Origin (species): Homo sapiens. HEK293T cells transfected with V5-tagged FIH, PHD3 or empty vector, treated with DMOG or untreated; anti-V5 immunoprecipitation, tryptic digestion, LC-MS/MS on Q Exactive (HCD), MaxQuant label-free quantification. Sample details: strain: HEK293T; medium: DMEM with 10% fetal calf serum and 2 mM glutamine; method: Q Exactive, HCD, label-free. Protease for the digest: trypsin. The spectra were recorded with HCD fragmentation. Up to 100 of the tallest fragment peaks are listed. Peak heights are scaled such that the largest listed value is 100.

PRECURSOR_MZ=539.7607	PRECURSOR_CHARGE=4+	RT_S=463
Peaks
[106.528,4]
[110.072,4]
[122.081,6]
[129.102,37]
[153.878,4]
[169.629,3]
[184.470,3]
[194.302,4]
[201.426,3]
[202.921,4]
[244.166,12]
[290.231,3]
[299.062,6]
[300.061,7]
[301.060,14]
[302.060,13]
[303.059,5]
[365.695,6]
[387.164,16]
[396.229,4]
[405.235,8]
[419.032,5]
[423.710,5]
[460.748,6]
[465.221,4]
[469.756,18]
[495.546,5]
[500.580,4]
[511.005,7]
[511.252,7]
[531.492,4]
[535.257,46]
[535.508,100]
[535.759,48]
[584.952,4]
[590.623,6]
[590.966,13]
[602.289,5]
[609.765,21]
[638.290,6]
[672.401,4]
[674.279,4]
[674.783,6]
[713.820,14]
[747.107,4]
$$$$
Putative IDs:
1. DRDSKKDEEDEHGDKKPK	0.90
Modifications: none
Calculated monoisotopic mass: 2155.0142 Da
Explained intensity: 76%
Backbone bonds with an ion: 8 of 17
Species: Homo sapiens
Measured neutral mass: 2155.014 Da
Order not fixed by the main ion series: R2-D3, S4-K5, D7-D10, G13-K16, P17-K18
Fragment matches: 110.07 imm(H); 129.10 y1-H2O; 244.17 y2; 365.70 b6++; 387.16 b3; 396.23 y7-H2O++; 405.24 y7++; 460.75 y8-H2O++; 469.76 y8++; 495.55 b12+++; 511.01 y17++++; 511.25 y17++++ isotope; 535.26 prec-H2O++++; 535.51 prec-NH3++++; 535.76 prec-NH3++++ isotope; 590.62 y15+++; 602.29 b5; 609.77 b10++; 638.29 b16+++; 672.40 y6; 674.28 b11++; 674.78 b11++ isotope; 713.82 y12++